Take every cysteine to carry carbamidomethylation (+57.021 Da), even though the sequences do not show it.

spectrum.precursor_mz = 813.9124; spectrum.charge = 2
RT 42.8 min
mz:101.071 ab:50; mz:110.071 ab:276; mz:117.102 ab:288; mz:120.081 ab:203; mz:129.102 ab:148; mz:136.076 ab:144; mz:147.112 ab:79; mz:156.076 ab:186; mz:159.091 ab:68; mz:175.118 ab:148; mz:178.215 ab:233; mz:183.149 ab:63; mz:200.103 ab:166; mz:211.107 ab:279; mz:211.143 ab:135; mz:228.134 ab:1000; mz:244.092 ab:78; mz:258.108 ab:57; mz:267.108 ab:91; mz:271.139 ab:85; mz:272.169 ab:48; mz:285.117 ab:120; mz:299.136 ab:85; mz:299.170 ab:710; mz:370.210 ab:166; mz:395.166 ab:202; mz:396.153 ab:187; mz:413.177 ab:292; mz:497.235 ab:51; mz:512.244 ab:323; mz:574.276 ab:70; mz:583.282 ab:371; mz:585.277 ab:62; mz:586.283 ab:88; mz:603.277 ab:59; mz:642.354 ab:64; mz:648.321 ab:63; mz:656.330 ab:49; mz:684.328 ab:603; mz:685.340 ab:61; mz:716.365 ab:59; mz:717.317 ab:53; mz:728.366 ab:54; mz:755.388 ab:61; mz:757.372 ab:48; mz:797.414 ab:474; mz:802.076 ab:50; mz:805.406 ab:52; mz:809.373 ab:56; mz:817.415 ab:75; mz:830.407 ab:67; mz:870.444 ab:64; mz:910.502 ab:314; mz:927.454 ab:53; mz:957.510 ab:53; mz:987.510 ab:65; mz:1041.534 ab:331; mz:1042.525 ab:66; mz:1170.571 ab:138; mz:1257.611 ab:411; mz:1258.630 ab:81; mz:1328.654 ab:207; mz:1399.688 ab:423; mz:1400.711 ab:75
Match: VQAASEMLLTAVQEH
Confidence: very strong
Theoretical neutral mass: 1625.8083 Da | Share of listed intensity explained: 74% | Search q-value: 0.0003 | Observed mass: 1625.810 Da | Cleavage: one end was not made by the enzyme | Residues whose order the peaks leave open: V1-Q2
Fragment matches: 101.071 = imm Q | 110.071 = imm H | 156.076 = y1+ | 200.103 = internal QA | 211.107 = b2-NH3+ | 228.134 = b2+ | 258.108 = internal QE | 267.108 = y2-H2O+ | 271.139 = internal QAA | 285.117 = y2+ | 299.170 = b3+ | 370.210 = b4+ | 395.166 = y3-H2O+ | 396.153 = y3-NH3+ | 413.177 = y3+ | 512.244 = y4+ | 583.282 = y5+ | 586.283 = b6+ | 684.328 = y6+ | 685.340 = y6+ iso1 | 717.317 = b7+ | 797.414 = y7+ | 805.406 = precursor-NH3++ | 830.407 = b8+ | 910.502 = y8+ | 1041.534 = y9+ | 1042.525 = y9+ iso1 | 1170.571 = y10+ | 1257.611 = y11+ | 1258.630 = y11+ iso1 | 1328.654 = y12+ | 1399.688 = y13+ | 1400.711 = y13+ iso1

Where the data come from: Sample details: run type: standard; material: synthetic tryptic peptide pool. Instrument used: Orbitrap Fusion ETD. Fragmentation used: HCD. These are synthetic peptides, not a digest.